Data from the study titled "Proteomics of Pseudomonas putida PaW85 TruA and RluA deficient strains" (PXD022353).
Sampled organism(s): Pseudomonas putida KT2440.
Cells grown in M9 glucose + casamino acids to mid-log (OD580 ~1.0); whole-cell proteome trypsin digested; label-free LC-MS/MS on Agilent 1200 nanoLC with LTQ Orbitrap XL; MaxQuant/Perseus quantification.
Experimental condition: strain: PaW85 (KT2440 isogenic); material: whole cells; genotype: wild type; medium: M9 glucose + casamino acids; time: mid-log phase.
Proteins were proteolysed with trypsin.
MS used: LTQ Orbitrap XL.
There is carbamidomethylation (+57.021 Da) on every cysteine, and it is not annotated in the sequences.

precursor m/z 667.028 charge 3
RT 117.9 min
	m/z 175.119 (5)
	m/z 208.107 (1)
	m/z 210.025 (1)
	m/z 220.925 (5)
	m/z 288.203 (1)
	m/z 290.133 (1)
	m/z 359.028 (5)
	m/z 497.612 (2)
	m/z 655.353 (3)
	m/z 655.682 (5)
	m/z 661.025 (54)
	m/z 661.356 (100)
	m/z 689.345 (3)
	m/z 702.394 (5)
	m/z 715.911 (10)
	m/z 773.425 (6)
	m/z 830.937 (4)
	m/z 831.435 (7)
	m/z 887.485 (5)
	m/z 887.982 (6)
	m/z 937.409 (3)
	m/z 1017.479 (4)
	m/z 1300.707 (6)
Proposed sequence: QPLDDSFKVNRNPVTLR
ID confidence: fairly high
Other candidates: none
Modified residues: none
Share of listed intensity explained: 82%
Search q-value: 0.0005
Protein's organism: Pseudomonas putida
Matched peaks: 661.356 (p-17^3), 661.025 (p-18^3), 715.911 (y12^2), 831.435 (y14^2+i), 887.982 (y15^2+i), 773.425 (y13^2), 175.119 (y1), 887.485 (y15^2), 830.937 (y14^2), 288.203 (y2), 208.107 (b2-18)